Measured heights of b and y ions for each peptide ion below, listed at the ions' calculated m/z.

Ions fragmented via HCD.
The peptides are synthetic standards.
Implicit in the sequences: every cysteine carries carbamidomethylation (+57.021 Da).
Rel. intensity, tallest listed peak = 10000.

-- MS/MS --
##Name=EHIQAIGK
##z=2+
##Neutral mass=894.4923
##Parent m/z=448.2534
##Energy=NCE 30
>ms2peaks
147.113; 7466 y1
204.134; 10000 y2
267.109; 9058 b2
317.218; 2976 y3
380.193; 2864 b3
383.732; 7119 y7²⁺
388.255; 3855 y4
508.251; 556 b4
516.314; 4443 y5
579.289; 3003 b5
629.398; 7754 y6
692.373; 417 b6

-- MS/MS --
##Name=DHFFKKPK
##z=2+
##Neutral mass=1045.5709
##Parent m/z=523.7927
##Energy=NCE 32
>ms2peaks
147.113; 6411 y1
244.166; 5186 y2
253.093; 10000 b2
400.162; 3250 b3
466.279; 2849 y7²⁺
547.230; 1456 b4
647.424; 1769 y5
794.492; 2842 y6
803.420; 1613 b6

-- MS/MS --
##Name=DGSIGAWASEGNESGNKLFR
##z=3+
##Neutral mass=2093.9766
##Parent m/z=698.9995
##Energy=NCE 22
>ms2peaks
173.056; 195 b2
175.119; 103 y1
260.088; 1635 b3
322.187; 65 y2
373.172; 461 b4
411.235; 44 y7²⁺
430.193; 273 b5
435.271; 31 y3
501.230; 403 b6
532.778; 34 y9²⁺
561.289; 257 y10²⁺
563.366; 27 y4
625.810; 278 y11²⁺
669.326; 1992 y12²⁺
687.310; 646 b7
704.844; 2822 y13²⁺
734.431; 52 y6
758.347; 168 b8
797.884; 4309 y14²⁺
821.463; 118 y7
833.403; 1785 y15²⁺
845.379; 40 b9
861.913; 10000 y16²⁺
918.455; 1896 y17²⁺
950.505; 32 y8
961.971; 227 y18²⁺
1121.570; 117 y10
1250.612; 38 y11
1337.644; 67 y12
1408.682; 27 y13

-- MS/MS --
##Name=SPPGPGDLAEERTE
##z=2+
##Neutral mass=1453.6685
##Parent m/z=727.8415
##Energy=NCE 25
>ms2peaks
148.060; 764 y1
185.092; 3860 b2
282.145; 688 b3
339.166; 965 b4
493.241; 341 b6
534.252; 738 y4
558.762; 996 y10²⁺
608.267; 732 b7
635.799; 10000 y12²⁺
654.315; 1041 b13²⁺
663.294; 333 y5
684.326; 7368 y13²⁺
721.352; 342 b8
734.332; 716 y6
847.416; 2002 y7
962.443; 517 y8
1116.517; 1373 y10
1173.538; 1526 y11
1270.591; 7651 y12

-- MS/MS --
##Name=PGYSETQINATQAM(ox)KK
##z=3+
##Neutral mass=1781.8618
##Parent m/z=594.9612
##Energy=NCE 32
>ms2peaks
147.113; 3967 y1
155.081; 4241 b2
318.145; 3186 b3
534.219; 2754 b5
722.387; 4648 y6
733.369; 2988 y13²⁺
763.326; 8555 b7
793.424; 3665 y7
843.412; 10000 y15²⁺
907.467; 9312 y8

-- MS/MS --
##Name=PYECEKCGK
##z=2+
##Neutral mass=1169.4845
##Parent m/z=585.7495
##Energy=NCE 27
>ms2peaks
147.113; 593 y1
261.123; 4092 b2
364.165; 671 y3
391.170; 335 y6²⁺
455.691; 545 y7²⁺
537.223; 594 y8²⁺
807.334; 491 b6
910.376; 10000 y7
1073.439; 2729 y8

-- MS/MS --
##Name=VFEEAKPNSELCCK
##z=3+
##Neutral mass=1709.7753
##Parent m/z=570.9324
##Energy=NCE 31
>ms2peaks
147.113; 373 y1
247.144; 2332 b2
307.143; 1177 y2
376.187; 244 b3
458.232; 165 b8²⁺
467.174; 1113 y3
504.218; 1014 y8²⁺
505.229; 177 b4
568.265; 1550 y9²⁺
580.258; 1090 y4
603.784; 1860 y10²⁺
668.305; 2515 y11²⁺
709.301; 307 y5
732.827; 8198 y12²⁺
796.333; 696 y6
806.361; 5020 y13²⁺
910.376; 421 y7
1007.428; 10000 y8
1135.523; 463 y9
1206.561; 346 y10
1335.603; 128 y11